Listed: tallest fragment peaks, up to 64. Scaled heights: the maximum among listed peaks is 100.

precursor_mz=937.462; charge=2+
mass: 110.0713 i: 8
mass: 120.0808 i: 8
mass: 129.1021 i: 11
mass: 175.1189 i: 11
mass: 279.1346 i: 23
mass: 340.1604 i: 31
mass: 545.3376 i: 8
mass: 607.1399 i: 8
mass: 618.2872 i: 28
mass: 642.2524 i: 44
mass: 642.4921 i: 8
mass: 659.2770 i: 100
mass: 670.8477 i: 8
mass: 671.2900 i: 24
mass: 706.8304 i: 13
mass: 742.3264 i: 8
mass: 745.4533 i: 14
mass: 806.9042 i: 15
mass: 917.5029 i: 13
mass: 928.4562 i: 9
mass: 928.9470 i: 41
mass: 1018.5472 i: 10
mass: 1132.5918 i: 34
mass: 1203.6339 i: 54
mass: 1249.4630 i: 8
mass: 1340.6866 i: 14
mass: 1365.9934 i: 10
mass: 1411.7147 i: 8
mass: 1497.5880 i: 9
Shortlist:
#1 FNSNAHANTGDSLSIVAR: 99%
Modifications: none
Molecular formula: C78H124N26O28
Share of listed intensity explained: 49%
Cleavages seen: 10 of 17
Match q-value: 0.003
Measured neutral mass: 1872.909 Da
Residues the ladder does not order: F1-N2, S3-N4, G10-D11, S12-L13, S14-A17
Matched peaks:
110.0713,H immonium
120.0808,F immonium
175.1189,y1
545.3376,y5
670.8477,y13^2
671.2900,b6
742.3264,b7
745.4533,y7
806.9042,y16^2
917.5029,y9
928.4562,prec-18^2
928.9470,prec-17^2
1018.5472,y10
1132.5918,y11
1203.6339,y12
1340.6866,y13
1411.7147,y14

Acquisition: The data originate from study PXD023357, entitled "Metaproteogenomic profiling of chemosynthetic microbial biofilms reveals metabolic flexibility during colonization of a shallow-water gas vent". The sample: organism: microbial mat metagenome (Epsilon- and Gammaproteobacteria); material: filamentous microbial biofilm; setting: shallow-water marine gas vent, about 3 m depth; extract: total protein, Laemmli buffer and urea, in-gel trypsin digest; method: label-free nanoLC-MS/MS, C18, Q Exactive HF, data-dependent acquisition. Protease for the digest: trypsin.